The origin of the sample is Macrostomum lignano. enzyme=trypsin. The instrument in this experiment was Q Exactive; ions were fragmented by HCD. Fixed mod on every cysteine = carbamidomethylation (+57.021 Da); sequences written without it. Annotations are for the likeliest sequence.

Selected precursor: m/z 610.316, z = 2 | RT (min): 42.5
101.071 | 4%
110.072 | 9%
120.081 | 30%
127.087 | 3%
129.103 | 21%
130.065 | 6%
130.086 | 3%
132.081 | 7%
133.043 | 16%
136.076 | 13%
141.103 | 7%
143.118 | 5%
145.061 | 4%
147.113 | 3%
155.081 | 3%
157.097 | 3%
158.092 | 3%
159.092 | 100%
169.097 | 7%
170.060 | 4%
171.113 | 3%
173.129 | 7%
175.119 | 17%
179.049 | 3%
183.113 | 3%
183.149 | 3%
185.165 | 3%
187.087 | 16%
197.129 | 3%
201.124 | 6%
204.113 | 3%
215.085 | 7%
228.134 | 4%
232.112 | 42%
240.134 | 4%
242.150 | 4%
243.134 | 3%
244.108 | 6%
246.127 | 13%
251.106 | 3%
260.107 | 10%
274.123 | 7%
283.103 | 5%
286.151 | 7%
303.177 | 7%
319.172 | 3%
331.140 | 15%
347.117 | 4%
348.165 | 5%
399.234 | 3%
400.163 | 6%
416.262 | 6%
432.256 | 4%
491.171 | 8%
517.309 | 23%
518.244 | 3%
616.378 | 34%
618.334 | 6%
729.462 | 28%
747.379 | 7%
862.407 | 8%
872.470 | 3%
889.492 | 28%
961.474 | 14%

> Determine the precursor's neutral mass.
1218.617 Da, obtained as 2 × (m/z − 1.00728).

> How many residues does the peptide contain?
10 amino acid residues.

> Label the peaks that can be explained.
101.071: imm(Q) | 133.043: imm(C(cam)) | 145.061: b2 | 158.092: y1-NH3 | 159.092: imm(W) | 173.129: VT-CO internal | 175.119: y1 | 183.113: VT-H2O internal | 201.124: VT internal | 242.150: LQ internal | 244.108: GW internal | 246.127: CI-CO internal | 274.123: CI internal | 286.151: y2-NH3 | 303.177: y2 | 331.140: b3 | 347.117: WC internal | 399.234: y3-NH3 | 416.262: y3 | 491.171: b4 | 517.309: y4 | 616.378: y5 | 729.462: y6 | 872.470: y7-NH3 | 889.492: y7

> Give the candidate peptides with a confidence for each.
  SGWCIVTLQR 99%

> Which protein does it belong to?
SCO-spondin (BOX15_Mlig000138g1, A0A267FNX5), residues 50 to 59 (other genes whose proteins hold it: 3).